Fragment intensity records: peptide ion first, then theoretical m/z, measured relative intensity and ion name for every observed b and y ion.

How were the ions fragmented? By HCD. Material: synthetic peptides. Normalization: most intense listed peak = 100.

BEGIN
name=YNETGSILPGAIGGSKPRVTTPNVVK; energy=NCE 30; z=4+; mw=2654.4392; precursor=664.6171
# Peak m/z, rel. int., annotation
147.1128, 4, y1
173.1284, 1, y3 2+
246.1812, 3, y2
278.1135, 19, b2
345.2496, 1, y3
407.1561, 7, b3
480.6158, 2, y14 3+
508.2038, 2, b4
518.3105, 2, y15 3+
541.9896, 1, y16 3+
555.8351, 1, y10 2+
556.3453, 3, y5
560.9967, 1, y17 3+
593.3476, 56, y18 3+
631.0423, 11, y19 3+
652.2573, 2, b6
663.3986, 1, y12 2+
691.9094, 5, y13 2+
716.7548, 2, y22 3+
720.4201, 33, y14 2+
750.4374, 2, y23 3+
758.4407, 1, y7
765.3414, 6, b7
776.9621, 12, y15 2+
793.4516, 1, y24 3+
812.4807, 5, y16 2+
840.9914, 17, y17 2+
878.4254, 3, b8
889.5178, 100, y18 2+
946.0598, 10, y19 2+
1002.6019, 2, y20 2+
1046.1179, 1, y21 2+
1074.6285, 1, y22 2+
1103.5367, 1, b11
1110.6630, 1, y10
END

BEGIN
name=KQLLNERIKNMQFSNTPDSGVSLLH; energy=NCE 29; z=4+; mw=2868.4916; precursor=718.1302
# Peak m/z, rel. int., annotation
156.0768, 100, y1
269.1608, 17, y2
382.2449, 5, y3
462.7429, 30, y9 2+
469.2769, 9, y4
513.2667, 6, y10 2+
568.3453, 2, y5
615.6649, 5, b15 3+
625.3668, 4, y6
649.3474, 10, b16 3+
663.3350, 4, y18 3+
748.9219, 3, b12 2+
822.4561, 4, b13 2+
827.4258, 12, y8
865.9722, 4, b14 2+
914.4728, 7, y24 3+
922.9936, 9, b15 2+
924.4785, 31, y9
973.5175, 10, b16 2+
END

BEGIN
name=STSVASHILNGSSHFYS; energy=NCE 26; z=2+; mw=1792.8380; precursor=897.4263
# Peak m/z, rel. int., annotation
189.0870, 2, b2
269.1132, 1, y2
276.1190, 2, b3
375.1874, 2, b4
416.1816, 2, y3
446.2245, 3, b5
533.2566, 1, b6
553.2405, 7, y4
631.3016, 3, y11 2+
640.2725, 5, y5
670.3155, 11, b7
674.8177, 4, y12 2+
689.8391, 62, b14 2+
710.3362, 6, y13 2+
727.3046, 3, y6
759.8704, 4, y14 2+
763.3734, 100, b15 2+
783.3995, 19, b8
784.3260, 8, y7
803.3864, 13, y15 2+
844.9050, 85, b16 2+
853.9103, 4, y16 2+
896.4836, 16, b9
898.3690, 15, y8
1010.5266, 9, b10
1011.4531, 18, y9
1067.5480, 3, b11
1124.5371, 12, y10
1154.5801, 5, b12
1241.6121, 10, b13
1261.5961, 11, y11
1348.6281, 15, y12
1378.6710, 5, b14
1419.6652, 11, y13
1518.7335, 1, y14
1525.7394, 1, b15
1605.7656, 2, y15
END

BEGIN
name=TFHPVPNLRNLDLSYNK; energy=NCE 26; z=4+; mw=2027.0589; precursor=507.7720
# Peak m/z, rel. int., annotation
131.0815, 5, y2 2+
147.1128, 26, y1
256.1292, 10, y4 2+
261.1557, 17, y2
291.6554, 6, b5 2+
312.6712, 8, y5 2+
386.1823, 34, b3
397.2032, 5, b7 2+
424.2191, 24, y3
468.9176, 8, b12 3+
482.9282, 43, y12 3+
511.2511, 84, y4
548.3019, 4, y14 3+
561.7988, 10, y9 2+
582.3035, 33, b5
588.8173, 26, b10 2+
593.9882, 5, y15 3+
618.3408, 14, y10 2+
624.3351, 28, y5
643.0110, 4, y16 3+
645.3593, 11, b11 2+
675.3622, 22, y11 2+
702.8727, 100, b12 2+
723.8886, 48, y12 2+
739.3621, 9, y6
759.4148, 18, b13 2+
802.9308, 5, b14 2+
821.9492, 4, y14 2+
END

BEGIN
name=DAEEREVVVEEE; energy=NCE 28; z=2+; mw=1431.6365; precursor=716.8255
# Peak m/z, rel. int., annotation
148.0604, 48, y1
187.0713, 3, b2
277.1030, 26, y2
316.1139, 2, b3
406.1456, 16, y3
415.1880, 8, b7 2+
445.1565, 1, b4
464.7222, 14, b8 2+
505.2140, 10, y4
514.2563, 8, b9 2+
578.7776, 5, b10 2+
601.2576, 3, b5
604.2825, 3, y5
643.2990, 1, b11 2+
730.3002, 8, b6
829.3687, 39, b7
928.4371, 100, b8
988.4946, 1, y8
1027.5055, 93, b9
1117.5371, 2, y9
1156.5481, 63, b10
1246.5797, 1, y10
1285.5907, 10, b11
END

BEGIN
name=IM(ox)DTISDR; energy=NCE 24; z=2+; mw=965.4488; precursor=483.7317
# Peak m/z, rel. int., annotation
175.1190, 6, y1
261.1267, 19, b2
290.1459, 2, y2
296.1585, 1, y5 2+
376.1537, 9, b3
377.1779, 16, y3
427.1896, 25, y7 2+
477.2014, 6, b4
490.2620, 13, y4
590.2854, 2, b5
591.3097, 18, y5
677.3174, 1, b6
706.3366, 100, y6
792.3444, 1, b7
853.3720, 31, y7
END

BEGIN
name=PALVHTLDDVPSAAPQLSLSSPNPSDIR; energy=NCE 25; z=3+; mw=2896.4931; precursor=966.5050
# Peak m/z, rel. int., annotation
169.0972, 2, b2
175.1190, 7, y1
282.1812, 2, b3
288.2030, 22, y2
381.2496, 1, b4
399.7089, 4, y7 2+
403.2299, 3, y3
443.2249, 1, y8 2+
481.7507, 5, b9 2+
486.7409, 1, y9 2+
490.2620, 1, y4
518.3085, 4, b5
531.2849, 5, b10 2+
543.2829, 1, y10 2+
579.8113, 3, b11 2+
586.7990, 1, y11 2+
587.3148, 16, y5
619.3562, 2, b6
623.3273, 7, b12 2+
643.3409, 2, y12 2+
658.8459, 12, b13 2+
694.3644, 23, b14 2+
701.3577, 3, y6
732.4403, 3, b7
742.8908, 3, b15 2+
755.8966, 100, y14 2+
791.4152, 10, y15 2+
798.4105, 63, y7
806.9201, 16, b16 2+
826.9338, 1, y16 2+
847.4672, 6, b8
863.4622, 22, b17 2+
870.4498, 1, y17 2+
885.4424, 38, y8
906.9781, 11, b18 2+
918.9761, 17, y18 2+
962.4942, 10, b9
963.5202, 8, b19 2+
968.5104, 2, y19 2+
972.4745, 60, y9
1007.0362, 6, b20 2+
1050.5522, 4, b21 2+
1061.5626, 51, b10
1085.5586, 18, y10
1156.1001, 1, b23 2+
1158.6154, 1, b11
1172.5906, 30, y11
1245.6473, 3, b12
1285.6747, 10, y12
1305.6559, 1, b26 2+
1316.6844, 10, b13
1387.7216, 57, b14
1413.7333, 2, y13
1510.7860, 23, y14
1581.8231, 2, y15
1612.8330, 1, b16
1725.9170, 1, b17
END

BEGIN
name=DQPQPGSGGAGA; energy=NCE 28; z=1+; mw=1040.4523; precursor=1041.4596
# Peak m/z, rel. int., annotation
244.0928, 3, b2
332.1565, 1, y5
341.1456, 1, b3
419.1885, 1, y6
469.2041, 3, b4
476.2100, 1, y7
566.2569, 1, b5
573.2627, 100, y8
623.2784, 1, b6
701.3213, 1, y9
710.3104, 3, b7
767.3318, 2, b8
798.3741, 44, y10
824.3533, 1, b9
895.3904, 4, b10
926.4326, 1, y11
952.4119, 2, b11
END

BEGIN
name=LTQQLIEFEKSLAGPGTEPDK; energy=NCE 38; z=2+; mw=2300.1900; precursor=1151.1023
# Peak m/z, rel. int., annotation
147.1128, 27, y1
215.1390, 11, b2
262.1397, 23, y2
343.1976, 12, b3
359.1925, 100, y3
471.2562, 54, b4
488.2351, 5, y4
584.3402, 27, b5
589.2828, 4, y5
646.3043, 4, y6
743.3570, 46, y7
800.3785, 69, y8
871.4156, 31, y9
984.4996, 11, y10
1071.5317, 20, y11
1199.6266, 12, y12
1317.7048, 4, b11
1328.6692, 5, y13
1604.7803, 4, y15
END